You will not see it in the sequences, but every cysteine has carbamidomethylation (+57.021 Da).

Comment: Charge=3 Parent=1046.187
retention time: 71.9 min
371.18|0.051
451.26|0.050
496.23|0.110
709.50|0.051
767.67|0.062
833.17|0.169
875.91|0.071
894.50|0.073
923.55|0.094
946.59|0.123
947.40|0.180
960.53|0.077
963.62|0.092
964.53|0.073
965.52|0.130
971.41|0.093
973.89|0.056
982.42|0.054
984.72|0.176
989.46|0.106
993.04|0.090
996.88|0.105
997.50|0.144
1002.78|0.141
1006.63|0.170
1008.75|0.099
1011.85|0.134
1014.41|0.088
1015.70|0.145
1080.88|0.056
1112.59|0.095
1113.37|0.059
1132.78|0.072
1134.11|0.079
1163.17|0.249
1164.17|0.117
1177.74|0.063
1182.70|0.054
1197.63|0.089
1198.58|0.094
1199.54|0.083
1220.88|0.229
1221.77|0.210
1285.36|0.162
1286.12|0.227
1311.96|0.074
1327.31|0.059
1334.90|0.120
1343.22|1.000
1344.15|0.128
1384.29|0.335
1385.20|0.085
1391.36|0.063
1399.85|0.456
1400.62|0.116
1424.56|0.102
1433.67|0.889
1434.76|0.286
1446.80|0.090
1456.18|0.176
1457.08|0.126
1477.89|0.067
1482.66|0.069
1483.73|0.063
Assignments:
- y3, 371.18
- y12^2, 767.67
- y13^2, 833.17
- y15^2, 946.59
- y8, 984.72
- y16^2, 997.50
- y25^3, 1008.75
- y18^2, 1112.59
- y19^2, 1163.17
- y10-17, 1197.63
- y20^2, 1220.88
- y21^2, 1285.36
- b22^2, 1327.31
- b24^2, 1433.67
- y24-18^2, 1446.80
- y24^2, 1456.18
Peptide candidates:
* LLLLDEDTCATNLMYRDDLMQQLVPR: 0.99
Elemental formula: C134H222N36O44S3; Calculated mass: 3135.5403 Da; Cleavages seen: 14 of 25; Organism: Trypanosoma cruzi

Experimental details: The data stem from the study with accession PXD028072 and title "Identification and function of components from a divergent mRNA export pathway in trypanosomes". The sample originates from Trypanosoma cruzi Dm28c. Sample details: strain: Dm28c; treatment: pull-down bait TcSub2. Proteolysis: trypsin. Acquisition instrument: LTQ Orbitrap XL ETD. Low-resolution MS/MS; allow 0.5 m/z on fragment masses.